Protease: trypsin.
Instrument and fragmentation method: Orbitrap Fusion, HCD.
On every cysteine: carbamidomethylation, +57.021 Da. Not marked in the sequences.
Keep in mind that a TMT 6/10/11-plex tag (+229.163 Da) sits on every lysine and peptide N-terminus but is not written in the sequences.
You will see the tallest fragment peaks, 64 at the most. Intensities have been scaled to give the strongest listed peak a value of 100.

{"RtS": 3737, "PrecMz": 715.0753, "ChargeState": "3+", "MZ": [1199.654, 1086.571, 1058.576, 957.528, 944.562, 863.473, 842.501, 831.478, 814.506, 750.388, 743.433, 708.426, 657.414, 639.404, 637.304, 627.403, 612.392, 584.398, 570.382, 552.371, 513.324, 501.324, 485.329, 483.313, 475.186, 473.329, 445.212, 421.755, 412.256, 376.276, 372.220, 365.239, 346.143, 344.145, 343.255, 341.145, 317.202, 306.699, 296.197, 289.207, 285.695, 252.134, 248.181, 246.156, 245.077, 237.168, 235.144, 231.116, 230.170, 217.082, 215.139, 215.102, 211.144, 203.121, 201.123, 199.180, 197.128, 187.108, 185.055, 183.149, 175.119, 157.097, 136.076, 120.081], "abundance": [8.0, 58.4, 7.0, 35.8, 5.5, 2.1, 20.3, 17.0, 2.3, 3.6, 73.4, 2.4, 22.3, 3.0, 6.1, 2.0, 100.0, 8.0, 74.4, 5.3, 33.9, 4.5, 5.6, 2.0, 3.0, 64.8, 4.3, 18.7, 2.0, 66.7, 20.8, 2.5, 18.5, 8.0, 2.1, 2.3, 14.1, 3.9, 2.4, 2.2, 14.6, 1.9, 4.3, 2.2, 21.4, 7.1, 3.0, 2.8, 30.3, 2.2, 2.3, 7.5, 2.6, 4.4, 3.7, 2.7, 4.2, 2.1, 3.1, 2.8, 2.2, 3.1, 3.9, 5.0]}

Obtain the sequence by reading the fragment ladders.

The precursor's neutral mass is 2142.204 Da, given m/z 715.0753 and charge 3+.

y series read C-terminus first; origin at water plus a proton (19.018):
y1 376.276: +357.258 = K(+229.16)
y2 473.329: +97.053 = P
y3 570.382: +97.053 = P
y4 657.414: +87.032 = S
y6 831.478: +174.064 = perhaps S + S
y7 944.562: +113.084 = L/I
Subtracting the last y ion from MH+: 1198.65 = a gap, left open

With a proton (1.007) as the starting point, the b ladder from the N-terminus reads:
b1 317.202: +316.195 = S with the terminal +229.16
b3 513.324: +196.122 = a mass that would fit P + V
b4 612.392: +99.068 = V
b5 743.433: +131.041 = M
b6 842.501: +99.068 = V
b7 957.528: +115.027 = D
b8 1086.571: +129.043 = E
b9 1199.654: +113.083 = L/I

These steps get as far as S[gap 196.122]VMVDELL[gap 174.064]SPPK, leaving the gaps open. Mass does not tell L from I, so L stands for either.

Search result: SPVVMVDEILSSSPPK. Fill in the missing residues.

196.122 = PV (calculated 196.121)
174.064 = SS (calculated 174.064)
Peptide mass: 2142.201 Da (calculated).

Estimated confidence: secure
Fragment ions: y1 at 376.276, y2 at 473.329, y2(2+) at 237.168, y3 at 570.382, y3(2+) at 285.695, y4 at 657.414, y6 at 831.478, y7 at 944.562, b1 at 317.202, b3 at 513.324, b4 at 612.392, b5 at 743.433, b6 at 842.501, b7 at 957.528, b8 at 1086.571, b9 at 1199.654, y3-H2O at 552.371, y4-H2O at 639.404, a1 at 289.207, a3 at 485.329, a4 at 584.398, a6 at 814.506, a8 at 1058.576, internal VD-CO at 187.108, internal PV at 197.128, internal LS at 201.123, internal VM-CO at 203.121, internal VD at 215.102, internal DE-CO at 217.082, internal VM at 231.116, internal DE at 245.077, internal PVV at 296.197, internal VDE at 344.145, internal MVD at 346.143, internal VMVD at 445.212, internal MVDE at 475.186, tag ion at 230.170